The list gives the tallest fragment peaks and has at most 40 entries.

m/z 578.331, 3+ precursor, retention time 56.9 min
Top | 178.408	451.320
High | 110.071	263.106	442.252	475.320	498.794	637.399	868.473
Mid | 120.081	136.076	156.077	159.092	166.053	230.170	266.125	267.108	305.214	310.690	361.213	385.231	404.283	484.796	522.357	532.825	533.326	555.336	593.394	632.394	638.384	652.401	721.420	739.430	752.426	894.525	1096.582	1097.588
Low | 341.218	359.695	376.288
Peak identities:
* 136.076 = imm(Y)
* 159.092 = imm(W)
* 305.214 = cleaved tag
* 310.690 = y2-NH3^2
* 376.288 = a1
* 404.283 = b1
* 451.320 = y1
* 475.320 = b2
* 637.399 = y2
* 638.384 = b3
* 721.420 = b4-H2O
* 739.430 = b4
* 752.426 = y3
* 868.473 = b5
* 1096.582 = b7
* 1097.588 = b7 iso1
Potential peptides:
1. [TMTpro]-VAYTEIDWK[TMTpro] | 0.99
Modified residues: a TMTpro tag on the N-terminus and a TMTpro tag on K9; Chemical formula: C69[13C]14H127N13[15N]4O22; Intensity explained: 40%; Bond coverage: 8 of 8; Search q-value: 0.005; Source protein: Dol-P-Man:Man(5)GlcNAc(2)-PP-Dol alpha-1,3-mannosyltransferase (ALG3, Q92685)

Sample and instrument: This one is from Homo sapiens. Digested with trypsin. The fragmentation method was HCD, and the measurements were made on Orbitrap Fusion Lumos.